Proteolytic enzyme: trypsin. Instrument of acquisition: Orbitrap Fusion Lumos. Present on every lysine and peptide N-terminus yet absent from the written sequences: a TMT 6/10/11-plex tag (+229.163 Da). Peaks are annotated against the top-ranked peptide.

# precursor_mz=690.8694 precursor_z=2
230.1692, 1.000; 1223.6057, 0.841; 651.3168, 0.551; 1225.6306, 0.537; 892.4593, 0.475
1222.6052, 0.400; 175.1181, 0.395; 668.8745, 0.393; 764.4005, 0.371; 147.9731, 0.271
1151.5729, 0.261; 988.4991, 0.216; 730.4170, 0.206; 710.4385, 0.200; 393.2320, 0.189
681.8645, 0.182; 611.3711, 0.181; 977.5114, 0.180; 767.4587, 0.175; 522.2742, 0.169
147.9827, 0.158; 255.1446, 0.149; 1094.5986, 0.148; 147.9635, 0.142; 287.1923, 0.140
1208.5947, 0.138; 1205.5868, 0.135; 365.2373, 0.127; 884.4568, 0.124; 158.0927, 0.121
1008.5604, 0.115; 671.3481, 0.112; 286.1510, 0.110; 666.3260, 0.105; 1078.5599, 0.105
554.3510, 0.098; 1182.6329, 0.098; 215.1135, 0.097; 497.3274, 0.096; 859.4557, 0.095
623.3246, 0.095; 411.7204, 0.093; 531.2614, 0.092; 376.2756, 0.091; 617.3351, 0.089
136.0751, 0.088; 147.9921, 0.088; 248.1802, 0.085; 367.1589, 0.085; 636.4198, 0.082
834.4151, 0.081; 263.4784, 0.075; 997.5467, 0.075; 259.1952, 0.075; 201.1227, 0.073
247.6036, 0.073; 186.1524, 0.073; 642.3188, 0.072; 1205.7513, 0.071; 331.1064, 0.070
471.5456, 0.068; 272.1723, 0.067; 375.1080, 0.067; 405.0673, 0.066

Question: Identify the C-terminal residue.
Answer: Arginine, R.

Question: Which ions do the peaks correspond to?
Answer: cleaved tag = 230.1692, b3 = 651.3168, b5 = 892.4593, y1 = 175.1181, b4 = 764.4005, y9 = 988.4991, y7 = 730.4170, b1 = 393.2320, prec-H2O++ = 681.8645, b2 = 522.2742, a1 = 365.2373, y1-NH3 = 158.0927, y3-NH3 = 286.1510, b7 = 1078.5599, y2-NH3 = 215.1135, y8 = 859.4557, a3 = 623.3246, y6 = 617.3351, imm(Y) = 136.0751

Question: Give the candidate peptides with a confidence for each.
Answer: YEELQVSAGR, 0.99

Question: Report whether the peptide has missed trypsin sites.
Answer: No.

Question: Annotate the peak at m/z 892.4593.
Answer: That's b5 at m/z 892.4593, in other words the first 5 residues (YEELQ), charge 1+.